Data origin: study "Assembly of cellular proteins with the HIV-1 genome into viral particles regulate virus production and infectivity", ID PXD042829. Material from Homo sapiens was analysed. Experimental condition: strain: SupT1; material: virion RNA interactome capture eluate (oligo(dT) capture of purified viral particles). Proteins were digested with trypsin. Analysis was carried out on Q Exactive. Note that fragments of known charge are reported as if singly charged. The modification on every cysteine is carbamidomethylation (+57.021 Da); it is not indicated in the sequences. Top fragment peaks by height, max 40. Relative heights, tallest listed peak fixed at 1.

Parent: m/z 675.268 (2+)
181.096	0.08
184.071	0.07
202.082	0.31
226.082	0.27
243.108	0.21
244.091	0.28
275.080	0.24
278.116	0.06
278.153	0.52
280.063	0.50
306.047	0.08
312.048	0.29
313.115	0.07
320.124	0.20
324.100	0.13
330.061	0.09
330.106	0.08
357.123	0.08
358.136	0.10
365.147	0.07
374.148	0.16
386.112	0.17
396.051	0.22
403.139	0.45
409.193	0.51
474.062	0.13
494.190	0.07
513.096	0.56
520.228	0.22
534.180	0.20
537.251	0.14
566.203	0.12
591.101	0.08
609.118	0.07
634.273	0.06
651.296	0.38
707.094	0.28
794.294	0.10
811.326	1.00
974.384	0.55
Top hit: SSSNYCNQMMK, probability 0.99
PTMs: only the fixed ones
Molecular formula: C52H84N16O20S3
Matched intensity: 64%
Backbone bonds with an ion: 6 of 10
Termini: one end was not made by the enzyme
Residues whose order the peaks leave open: S1-N4, M10-K11
Fragment matches: 811.33: y6; 974.38: y7; 278.15: y2; 409.19: y3; 403.14: int(CNQ); 651.30: y5; 202.08: int(SN); 244.09: b3-H2O; 275.08: int(CN); 520.23: y4-NH3; 243.11: int(NQ); 534.18: int(CNQM); 374.15: int(NQM); 537.25: y4; 324.10: int(YC); 566.20: int(YCNQ); 358.14: b4-H2O; 794.29: y6-NH3; 184.07: int(SN-H2O); 365.15: int(SNY); 278.12: int(NY); 634.27: y5-NH3